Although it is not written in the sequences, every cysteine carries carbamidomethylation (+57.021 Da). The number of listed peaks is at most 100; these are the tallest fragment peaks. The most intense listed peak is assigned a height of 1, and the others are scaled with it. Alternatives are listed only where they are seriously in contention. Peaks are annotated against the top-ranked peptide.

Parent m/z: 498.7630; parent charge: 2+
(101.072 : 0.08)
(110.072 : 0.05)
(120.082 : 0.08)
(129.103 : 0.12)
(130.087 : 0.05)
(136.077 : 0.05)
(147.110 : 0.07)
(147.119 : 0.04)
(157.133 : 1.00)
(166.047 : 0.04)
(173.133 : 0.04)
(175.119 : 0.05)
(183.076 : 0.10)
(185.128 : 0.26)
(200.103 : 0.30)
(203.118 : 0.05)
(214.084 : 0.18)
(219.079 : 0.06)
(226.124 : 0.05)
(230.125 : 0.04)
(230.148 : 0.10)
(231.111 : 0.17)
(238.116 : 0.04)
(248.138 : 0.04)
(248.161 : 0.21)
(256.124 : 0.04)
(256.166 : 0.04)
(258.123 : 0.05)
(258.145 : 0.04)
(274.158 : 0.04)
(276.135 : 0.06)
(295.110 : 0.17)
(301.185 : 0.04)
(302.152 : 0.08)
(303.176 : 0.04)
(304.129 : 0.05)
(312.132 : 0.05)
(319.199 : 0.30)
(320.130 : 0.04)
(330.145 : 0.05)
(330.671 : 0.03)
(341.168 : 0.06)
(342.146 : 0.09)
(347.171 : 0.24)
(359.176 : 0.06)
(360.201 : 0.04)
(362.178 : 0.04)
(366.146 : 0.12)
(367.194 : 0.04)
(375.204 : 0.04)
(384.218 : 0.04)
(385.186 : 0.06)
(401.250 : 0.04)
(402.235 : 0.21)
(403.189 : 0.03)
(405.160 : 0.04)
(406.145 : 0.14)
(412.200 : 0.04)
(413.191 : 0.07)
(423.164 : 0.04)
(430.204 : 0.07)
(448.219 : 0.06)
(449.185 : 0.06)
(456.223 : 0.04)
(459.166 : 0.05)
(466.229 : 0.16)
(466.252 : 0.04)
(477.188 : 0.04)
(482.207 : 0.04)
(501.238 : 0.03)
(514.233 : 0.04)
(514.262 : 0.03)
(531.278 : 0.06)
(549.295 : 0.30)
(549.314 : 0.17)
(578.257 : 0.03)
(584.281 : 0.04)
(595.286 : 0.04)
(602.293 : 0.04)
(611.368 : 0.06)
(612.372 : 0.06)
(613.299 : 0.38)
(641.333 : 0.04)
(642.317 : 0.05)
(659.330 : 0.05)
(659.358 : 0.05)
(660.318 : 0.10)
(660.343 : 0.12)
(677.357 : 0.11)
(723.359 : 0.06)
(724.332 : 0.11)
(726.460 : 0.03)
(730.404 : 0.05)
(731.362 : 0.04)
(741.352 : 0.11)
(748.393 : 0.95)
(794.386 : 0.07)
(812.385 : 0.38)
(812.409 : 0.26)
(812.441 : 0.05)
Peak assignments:
ion	m/z
y2 +TK	248.161
y3 +A	319.199
y4 +M[Oxidation]	466.229
y5 +F	613.299
y6 +Q	741.352
y7 +A	812.409
b2 +AI	185.128
b3 +A	256.166
b4 +Q	384.218
y1-18	129.103
y1-17	130.087
y2-18	230.148
y3-18	301.185
y4-64	402.235
y4-18	448.219
y5-18	595.286
y6-64	677.357
y6-18	723.359
y6-17	724.332
y6-18^2	362.178
y7-64	748.393
y7-18	794.386
b4-17	367.194
b5-17	514.262
b6-18	660.318
b7-18	731.362
a2	157.133
int AQF	347.171
int FM[Oxidation]A	366.146
Q immonium	101.072
F immonium	120.082
Shortlist:
1. AIAQFM[Oxidation]ATK | 0.99
Modified residues: oxidation on M6; Formula: C44H73N11O13S; Theoretical neutral mass: 995.5110 Da; Precursor mass error: +0.4 ppm; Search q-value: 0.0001; Observed mass: 995.511 Da

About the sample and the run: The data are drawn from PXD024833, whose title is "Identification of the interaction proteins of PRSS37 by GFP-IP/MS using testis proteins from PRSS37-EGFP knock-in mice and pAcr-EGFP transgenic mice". The sample was obtained from Mus musculus. Testis lysates immunoprecipitated with anti-GFP mAb magnetic beads; SDS elution, TCA precipitation, reduction/alkylation, trypsin digestion; nanoLC C18 90 min gradient on TripleTOF 5600, IDA mode. Sample details: material: testis; genotype: PRSS37-EGFP knock-in heterozygous; extract: anti-GFP immunoprecipitation. Digested with trypsin. MS instrument: TripleTOF 5600.